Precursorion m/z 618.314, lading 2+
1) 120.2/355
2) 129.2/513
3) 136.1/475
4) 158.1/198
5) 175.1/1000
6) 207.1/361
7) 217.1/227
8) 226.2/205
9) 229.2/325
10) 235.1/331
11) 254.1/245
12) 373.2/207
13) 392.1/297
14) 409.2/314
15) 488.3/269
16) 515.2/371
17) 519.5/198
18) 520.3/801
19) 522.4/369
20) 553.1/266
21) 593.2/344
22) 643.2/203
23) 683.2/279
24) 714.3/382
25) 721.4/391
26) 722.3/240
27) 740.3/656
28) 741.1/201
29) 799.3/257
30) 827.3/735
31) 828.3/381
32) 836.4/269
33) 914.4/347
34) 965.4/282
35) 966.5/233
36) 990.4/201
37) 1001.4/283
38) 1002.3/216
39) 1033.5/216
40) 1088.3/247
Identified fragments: {"y1+ +R": 175.1, "y4+ +INL": 515.2, "y5+ +Q": 643.2, "y6+ +R": 799.3, "y7+ +D": 914.4, "y8+ +S": 1001.4, "y9+ +S": 1088.3, "b2+ +M[Oxidation]S": 235.1, "b5+ +SDR": 593.2, "b6+ +Q": 721.4, "y1-NH3+": 158.1, "b2-H2O+": 217.1, "a1+": 120.2, "a2+": 207.1, "a9+": 1033.5, "b6+ isotope": 722.3, "y8+ isotope": 1002.3}
Match: M[Oxidation]SSDRQINLR
Probability: 90%
Runners-up: GGREDQALYAR [5%]
Modifications: oxidation on M1 | Bonds covered: 7 of 9

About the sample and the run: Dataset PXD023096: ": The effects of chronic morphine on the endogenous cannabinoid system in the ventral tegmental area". This sample is of Rattus norvegicus origin. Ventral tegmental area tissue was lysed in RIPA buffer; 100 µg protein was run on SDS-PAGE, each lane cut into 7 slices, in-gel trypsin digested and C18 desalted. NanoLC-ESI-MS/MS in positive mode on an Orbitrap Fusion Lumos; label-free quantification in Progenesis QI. Sample details: strain: Sprague Dawley; material: ventral tegmental area tissue; extract: RIPA lysate, SDS-PAGE in-gel trypsin digest. Mass spectrometer used: Orbitrap Fusion Lumos. Fragment masses are of low resolution, good to about 0.5 m/z.